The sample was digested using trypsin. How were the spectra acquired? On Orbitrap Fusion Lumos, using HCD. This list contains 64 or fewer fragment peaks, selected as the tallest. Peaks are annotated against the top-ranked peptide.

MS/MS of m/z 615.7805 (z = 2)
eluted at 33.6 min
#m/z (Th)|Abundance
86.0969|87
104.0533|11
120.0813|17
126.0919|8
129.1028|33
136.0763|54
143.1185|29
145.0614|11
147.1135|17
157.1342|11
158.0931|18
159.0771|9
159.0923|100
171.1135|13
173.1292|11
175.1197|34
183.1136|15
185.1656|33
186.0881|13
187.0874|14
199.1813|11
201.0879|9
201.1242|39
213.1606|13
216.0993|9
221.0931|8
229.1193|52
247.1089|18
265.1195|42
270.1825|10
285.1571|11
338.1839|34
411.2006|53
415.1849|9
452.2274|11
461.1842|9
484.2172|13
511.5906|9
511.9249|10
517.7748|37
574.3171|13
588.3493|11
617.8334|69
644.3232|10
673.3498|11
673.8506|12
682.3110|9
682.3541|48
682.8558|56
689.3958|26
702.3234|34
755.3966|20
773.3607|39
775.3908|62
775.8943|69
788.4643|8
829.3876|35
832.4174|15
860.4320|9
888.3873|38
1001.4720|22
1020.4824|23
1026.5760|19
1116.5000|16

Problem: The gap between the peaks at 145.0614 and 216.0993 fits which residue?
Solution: The separation is 71.0379, consistent with alanine (A) at residue mass 71.0371.

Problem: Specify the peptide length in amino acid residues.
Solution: It has 11 residues.

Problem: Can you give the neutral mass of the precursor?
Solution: From (m/z − 1.00728) × 2 we get 1229.546 Da.

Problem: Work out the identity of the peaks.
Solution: 147.1135: y1+ +K, 829.3876: y7+, 145.0614: b2+ +SG, 216.0993: b3+ +A, 129.1028: y1-H2O+, 120.0813: F immonium, 136.0763: Y immonium, 159.0923: W immonium

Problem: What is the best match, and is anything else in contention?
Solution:
1) SGAWFSYNGNK (near certain)

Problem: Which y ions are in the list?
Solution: y1 and y7.

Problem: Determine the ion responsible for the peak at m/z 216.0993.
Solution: m/z 216.0993 represents b3+, namely the first 3 residues (SGA), charge 1+.